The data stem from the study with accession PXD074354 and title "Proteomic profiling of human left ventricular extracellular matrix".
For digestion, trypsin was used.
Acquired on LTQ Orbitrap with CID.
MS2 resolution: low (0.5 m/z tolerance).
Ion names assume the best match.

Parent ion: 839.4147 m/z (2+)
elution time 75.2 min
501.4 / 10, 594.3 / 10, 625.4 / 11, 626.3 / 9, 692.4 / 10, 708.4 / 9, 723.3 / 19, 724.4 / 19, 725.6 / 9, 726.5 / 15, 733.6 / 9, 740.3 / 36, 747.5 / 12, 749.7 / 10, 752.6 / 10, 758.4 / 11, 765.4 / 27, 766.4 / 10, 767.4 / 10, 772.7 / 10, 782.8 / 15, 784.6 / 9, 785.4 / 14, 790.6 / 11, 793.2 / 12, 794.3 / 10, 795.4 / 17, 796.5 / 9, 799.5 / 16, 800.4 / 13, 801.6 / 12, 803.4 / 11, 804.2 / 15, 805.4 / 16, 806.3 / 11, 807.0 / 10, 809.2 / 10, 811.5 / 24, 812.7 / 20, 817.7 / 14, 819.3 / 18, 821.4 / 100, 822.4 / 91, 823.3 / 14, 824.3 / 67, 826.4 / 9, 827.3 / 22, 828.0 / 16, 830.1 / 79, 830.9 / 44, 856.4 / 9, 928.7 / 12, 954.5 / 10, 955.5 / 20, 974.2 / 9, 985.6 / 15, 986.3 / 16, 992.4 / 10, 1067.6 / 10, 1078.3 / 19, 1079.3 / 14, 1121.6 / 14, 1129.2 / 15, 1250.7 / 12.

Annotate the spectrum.
830.1 precursor-H2O++; 765.4 y6; 1121.6 y9; 747.5 y6-H2O; 1250.7 y10; 501.4 y4; 766.4 y6 M+1; 992.4 y8; 733.6 y12++

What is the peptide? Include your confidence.
DPNTEENLTYLQLK
Reliability: 0.98

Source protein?
Desmoplakin (DSP, P15924), residues 2417 to 2430.

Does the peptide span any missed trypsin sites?
Zero.

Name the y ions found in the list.
y4, y6, y8, y9, y10 and y12.